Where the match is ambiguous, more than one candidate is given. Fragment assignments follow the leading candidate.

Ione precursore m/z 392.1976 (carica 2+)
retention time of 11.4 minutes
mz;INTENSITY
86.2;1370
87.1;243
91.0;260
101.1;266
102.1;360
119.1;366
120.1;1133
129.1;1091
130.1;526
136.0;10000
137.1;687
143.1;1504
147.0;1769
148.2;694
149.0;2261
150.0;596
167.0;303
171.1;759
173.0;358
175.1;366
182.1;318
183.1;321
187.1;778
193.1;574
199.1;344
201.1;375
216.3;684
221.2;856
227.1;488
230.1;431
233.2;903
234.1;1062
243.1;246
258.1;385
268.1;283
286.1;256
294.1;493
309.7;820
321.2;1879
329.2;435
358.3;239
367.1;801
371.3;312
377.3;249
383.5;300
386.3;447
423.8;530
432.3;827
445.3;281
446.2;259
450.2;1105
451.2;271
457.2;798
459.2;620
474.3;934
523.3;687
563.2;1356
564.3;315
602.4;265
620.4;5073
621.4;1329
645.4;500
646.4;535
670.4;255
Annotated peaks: 86.2: Imm-L/I, 129.1: y1-H2O, 147.0: y1, 193.1: a2, 221.2: b2, 234.1: y2, 321.2: y3, 432.3: y4-H2O, 445.3: b4-H2O, 450.2: y4, 451.2: y4 iso1, 563.2: y5, 564.3: y5 iso1, 602.4: y6-H2O, 620.4: y6, 621.4: y6 iso1
Candidate sequences:
#1 YGLESSK (very high)
Mods: none
Chemical formula: C34H54N8O13
Error: -0.5 ppm
Share of listed intensity explained: 35%
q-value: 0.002
Protein match: Uncharacterized protein (Ccel_1291, B8I0S2)
Location: 98-104
Observed mass: 782.381 Da
Stretches of unproven order: none

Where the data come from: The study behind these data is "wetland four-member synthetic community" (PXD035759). Protein digestion was performed with trypsin. Note that the data were acquired on LTQ Orbitrap Elite with HCD fragmentation. Fragment m/z values are accurate only to about 0.5.